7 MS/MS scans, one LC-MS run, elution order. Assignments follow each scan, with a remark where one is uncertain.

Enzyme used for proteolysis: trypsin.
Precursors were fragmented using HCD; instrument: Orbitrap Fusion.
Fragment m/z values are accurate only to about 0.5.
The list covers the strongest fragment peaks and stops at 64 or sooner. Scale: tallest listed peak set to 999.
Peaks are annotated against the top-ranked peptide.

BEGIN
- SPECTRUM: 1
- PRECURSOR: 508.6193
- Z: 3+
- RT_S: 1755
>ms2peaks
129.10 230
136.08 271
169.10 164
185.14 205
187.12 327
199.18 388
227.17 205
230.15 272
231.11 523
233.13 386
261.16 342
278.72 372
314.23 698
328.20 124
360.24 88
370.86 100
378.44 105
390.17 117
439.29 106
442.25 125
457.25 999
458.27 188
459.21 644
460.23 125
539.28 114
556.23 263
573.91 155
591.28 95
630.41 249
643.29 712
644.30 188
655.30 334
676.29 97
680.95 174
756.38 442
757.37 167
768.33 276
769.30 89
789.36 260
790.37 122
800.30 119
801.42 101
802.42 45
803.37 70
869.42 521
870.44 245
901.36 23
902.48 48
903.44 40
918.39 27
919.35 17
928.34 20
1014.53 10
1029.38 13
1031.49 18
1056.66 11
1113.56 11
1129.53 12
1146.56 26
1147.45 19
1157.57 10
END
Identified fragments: 129.10: y1-H2O, 230.15: b2, 278.72: b5++, 328.20: b6++ or b3-NH3, 360.24: y4, 439.29: y5-H2O, 457.25: y5, 458.27: y5 iso1, 459.21: b4, 460.23: b4 iso1, 539.28: b5-NH3, 556.23: b5, 573.91: b11-H2O++, 643.29: y7, 644.30: y7 iso1, 655.30: b6, 756.38: y8, 757.37: y8 iso1, 768.33: b7, 769.30: b7 iso1, 869.42: y9, 870.44: y9 iso1, 1146.56: b11-H2O, 1147.45: b11-H2O iso1
Leading candidate: TKN[Deamidated]NPVLIGEPGVGK
Confidence: 60%
Other candidates: TKNN[Deamidated]PVLIGEPGVGK, 30%
These differ only in where the modification sits.

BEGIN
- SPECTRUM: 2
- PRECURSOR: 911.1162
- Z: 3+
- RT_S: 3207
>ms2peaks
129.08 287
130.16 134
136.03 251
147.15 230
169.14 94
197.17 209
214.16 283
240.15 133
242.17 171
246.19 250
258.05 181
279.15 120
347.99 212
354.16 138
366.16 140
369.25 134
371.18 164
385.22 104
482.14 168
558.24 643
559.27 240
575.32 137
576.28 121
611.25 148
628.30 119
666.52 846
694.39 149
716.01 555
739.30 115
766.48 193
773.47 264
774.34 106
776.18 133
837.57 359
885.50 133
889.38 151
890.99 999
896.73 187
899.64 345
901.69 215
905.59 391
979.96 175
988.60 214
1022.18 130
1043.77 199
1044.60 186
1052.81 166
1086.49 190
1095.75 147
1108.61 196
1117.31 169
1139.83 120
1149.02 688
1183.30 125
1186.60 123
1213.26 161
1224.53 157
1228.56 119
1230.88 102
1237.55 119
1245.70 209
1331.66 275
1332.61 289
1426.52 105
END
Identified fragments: 129.08: y1-H2O, 147.15: y1, 214.16: a2, 242.17: b2, 246.19: y2, 354.16: b3-NH3, 371.18: b3, 482.14: b4-NH3, 575.32: y5, 611.25: b5-NH3, 628.30: b5, 666.52: y12++, 716.01: y13++, 739.30: b6-NH3 or y19-H2O+++, 773.47: y14++, 837.57: y15++, 988.60: y17++, 1052.81: y18++, 1117.31: y19++, 1186.60: b9, 1245.70: y21++, 1331.66: y12
Leading candidate: QLEQEQMK[Carbamyl]QDVPSFRPGDTVEVK
Confidence: 85%
Other candidates: none
Molecular formula: C116H187N33O41S | Share of listed intensity explained: 38% | Cleavages seen: 12 of 22

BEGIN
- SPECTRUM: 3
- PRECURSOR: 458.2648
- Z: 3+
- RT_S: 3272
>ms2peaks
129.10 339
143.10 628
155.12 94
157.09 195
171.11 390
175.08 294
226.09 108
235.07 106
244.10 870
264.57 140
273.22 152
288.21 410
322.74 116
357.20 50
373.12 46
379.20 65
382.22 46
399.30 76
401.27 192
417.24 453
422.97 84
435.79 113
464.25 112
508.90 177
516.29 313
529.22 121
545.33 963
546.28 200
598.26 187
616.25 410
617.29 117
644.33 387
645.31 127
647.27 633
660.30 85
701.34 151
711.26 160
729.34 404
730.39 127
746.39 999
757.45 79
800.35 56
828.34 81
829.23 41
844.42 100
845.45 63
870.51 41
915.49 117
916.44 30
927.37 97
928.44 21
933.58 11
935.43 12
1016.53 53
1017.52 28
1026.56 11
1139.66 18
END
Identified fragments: 157.09: y1-H2O, 175.08: y1, 226.09: b2-H2O, 244.10: b2, 273.22: y4++, 288.21: y2, 322.74: y5++, 357.20: b3, 379.20: y6++, 399.30: y3-H2O, 417.24: y3, 422.97: y7++, 508.90: y9++, 529.22: b5, 545.33: y4, 546.28: y4 iso1, 598.26: b6-H2O, 616.25: b6, 617.29: b6 iso1, 644.33: y5, 645.31: y5 iso1, 729.34: b7, 730.39: b7 iso1, 757.45: y6, 828.34: b8, 829.23: b8 iso1, 844.42: y7, 845.45: y7 iso1, 915.49: y8, 916.44: y8 iso1, 1016.53: y9, 1017.52: y9 iso1
Leading candidate: [Carbamyl]-AEITASLVKELR
Confidence: 85%
Other candidates: none
Molecular formula: C59H105N17O20 | Share of listed intensity explained: 58% | Cleavages seen: 10 of 11

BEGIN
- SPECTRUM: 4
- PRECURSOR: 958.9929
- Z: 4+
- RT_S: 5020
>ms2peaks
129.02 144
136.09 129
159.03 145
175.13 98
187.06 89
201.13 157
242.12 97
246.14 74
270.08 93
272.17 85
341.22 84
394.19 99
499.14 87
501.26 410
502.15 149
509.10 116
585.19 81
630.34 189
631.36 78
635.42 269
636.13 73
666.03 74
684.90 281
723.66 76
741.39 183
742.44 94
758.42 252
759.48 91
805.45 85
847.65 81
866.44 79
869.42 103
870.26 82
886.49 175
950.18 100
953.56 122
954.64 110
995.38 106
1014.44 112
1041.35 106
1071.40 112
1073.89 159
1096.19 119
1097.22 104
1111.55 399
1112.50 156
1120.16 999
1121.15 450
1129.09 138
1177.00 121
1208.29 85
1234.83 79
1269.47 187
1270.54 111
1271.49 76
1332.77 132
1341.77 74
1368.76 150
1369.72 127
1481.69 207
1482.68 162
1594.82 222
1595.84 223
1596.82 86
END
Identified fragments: 159.03: W immonium, 175.13: y1, 201.13: b2, 246.14: y2, 501.26: y5, 502.15: y5 iso1, 630.34: y6, 631.36: y6 iso1, 635.42: b11++, 684.90: b12++, 741.39: y7-NH3 or b13++, 758.42: y7, 759.48: y7 iso1, 869.42: y8-NH3, 886.49: y8, 1014.44: y9, 1368.76: b12, 1369.72: b12 iso1, 1481.69: b13, 1482.68: b13 iso1, 1594.82: b14 or y28++
Leading candidate: AEELAEERILDVLIPPAKNNWGQTEQQQEPSAAR with an M+2 precursor
Confidence: 80%
Other candidates: none

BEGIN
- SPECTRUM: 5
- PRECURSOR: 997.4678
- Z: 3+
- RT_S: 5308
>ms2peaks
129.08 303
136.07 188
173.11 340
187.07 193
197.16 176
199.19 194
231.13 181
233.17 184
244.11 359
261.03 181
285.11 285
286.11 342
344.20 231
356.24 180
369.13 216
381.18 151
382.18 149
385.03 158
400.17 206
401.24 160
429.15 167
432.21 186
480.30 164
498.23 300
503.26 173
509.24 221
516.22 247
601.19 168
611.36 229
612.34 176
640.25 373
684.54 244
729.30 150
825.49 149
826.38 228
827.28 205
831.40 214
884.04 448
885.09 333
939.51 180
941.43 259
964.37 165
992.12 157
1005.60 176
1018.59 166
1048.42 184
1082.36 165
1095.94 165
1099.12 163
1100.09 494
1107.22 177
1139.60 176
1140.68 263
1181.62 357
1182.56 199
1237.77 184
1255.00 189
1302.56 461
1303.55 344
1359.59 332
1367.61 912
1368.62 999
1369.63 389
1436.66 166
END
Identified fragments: 129.08: y1-H2O, 136.07: Y immonium, 173.11: b2, 244.11: y2, 286.11: b3, 369.13: b4-H2O, 381.18: y3, 498.23: b5-H2O, 509.24: y5, 516.22: b5, 611.36: b6-H2O, 640.25: y6, 684.54: y12++, 826.38: y7, 831.40: b8-H2O, 884.04: y16++, 939.51: y8, 941.43: y17++, 1100.09: y20++, 1139.60: y10, 1181.62: y21++, 1302.56: y23++, 1367.61: y12
Leading candidate: TALTELYGMEN[Deamidated]PSSQPMAELWMGAHPK
Confidence: 60%
Other candidates: TALTELYGMENPSSQ[Deamidated]PMAELWMGAHPK, 20%; TALTELYGMENPSSQPMAELWMGAHPK with an M+1 precursor, 15%

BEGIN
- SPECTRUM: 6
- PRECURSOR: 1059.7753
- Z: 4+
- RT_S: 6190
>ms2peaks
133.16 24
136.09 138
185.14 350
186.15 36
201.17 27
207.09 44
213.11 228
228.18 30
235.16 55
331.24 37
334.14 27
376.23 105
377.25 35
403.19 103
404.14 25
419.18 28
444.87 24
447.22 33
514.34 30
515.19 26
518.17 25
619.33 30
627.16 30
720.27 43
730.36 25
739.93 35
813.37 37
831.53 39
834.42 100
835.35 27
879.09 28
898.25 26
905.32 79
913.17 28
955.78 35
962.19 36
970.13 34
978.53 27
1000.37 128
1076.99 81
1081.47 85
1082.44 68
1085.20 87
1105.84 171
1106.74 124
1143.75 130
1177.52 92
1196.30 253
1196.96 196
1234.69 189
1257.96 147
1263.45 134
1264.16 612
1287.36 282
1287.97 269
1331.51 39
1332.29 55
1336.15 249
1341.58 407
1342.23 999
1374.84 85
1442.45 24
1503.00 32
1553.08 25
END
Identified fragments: 136.09: Y immonium, 185.14: a2, 213.11: b2, 376.23: b3, 377.25: b3 iso1, 403.19: y4, 404.14: y4 iso1, 447.22: b4, 518.17: y5, 619.33: y6, 720.27: y7, 834.42: y8, 835.35: y8 iso1, 905.32: y9, 1000.37: y28+++ or y10-H2O, 1076.99: y30+++ or y20-NH3++, 1081.47: b21-NH3++ or b21-H2O++, 1085.20: y20++, 1105.84: y31+++, 1196.30: y34+++, 1234.69: y35+++, 1263.45: y36+++, 1287.36: y37+++, 1341.58: y38+++, 1374.84: b26++, 1442.45: y27++
Leading candidate: IVYASN[Deamidated]GTLSDNDRASLATDIQGLRDQLLNLANTTDGNGR with an M+2 precursor
Confidence: 80%
Other candidates: IVYASNGTLSDN[Deamidated]DRASLATDIQGLRDQLLNLANTTDGNGR with an M+2 precursor, 5%

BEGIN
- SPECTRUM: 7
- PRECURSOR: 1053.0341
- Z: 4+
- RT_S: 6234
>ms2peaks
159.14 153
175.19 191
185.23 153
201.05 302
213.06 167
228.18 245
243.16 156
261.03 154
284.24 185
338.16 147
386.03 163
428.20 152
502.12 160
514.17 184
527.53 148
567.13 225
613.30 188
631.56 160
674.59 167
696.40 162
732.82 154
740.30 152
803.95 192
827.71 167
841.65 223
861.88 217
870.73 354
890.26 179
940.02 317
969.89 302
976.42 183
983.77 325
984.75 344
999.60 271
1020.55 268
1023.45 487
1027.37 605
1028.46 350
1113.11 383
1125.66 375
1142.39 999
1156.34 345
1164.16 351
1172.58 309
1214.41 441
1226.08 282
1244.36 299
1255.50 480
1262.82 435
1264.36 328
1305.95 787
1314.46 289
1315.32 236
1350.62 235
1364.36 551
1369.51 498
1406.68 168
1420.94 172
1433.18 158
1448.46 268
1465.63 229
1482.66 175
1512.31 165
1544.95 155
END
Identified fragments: 175.19: y1, 201.05: b2, 284.24: y4++, 338.16: y2, 386.03: b4, 514.17: b5, 567.13: y4, 613.30: b6, 696.40: y5, 861.88: y23+++, 969.89: b18++, 1023.45: b10-H2O or b29+++, 1027.37: y8, 1028.46: y8 iso1, 1142.39: y9, 1164.16: b22++, 1214.41: b23++, 1255.50: y10, 1264.36: b24++, 1314.46: b25++, 1364.36: b26++, 1369.51: y11, 1406.68: y25++, 1420.94: b27++, 1465.63: y12-NH3, 1482.66: y12
Leading candidate: LSNAQVIDVTKMPNN[Deamidated]GRVIFGATVTVLNLDSDEEQTYR
Confidence: 70%
Other candidates: LSNAQVIDVTKMPN[Deamidated]NGRVIFGATVTVLNLDSDEEQTYR, 15%
These differ only in where the modification sits.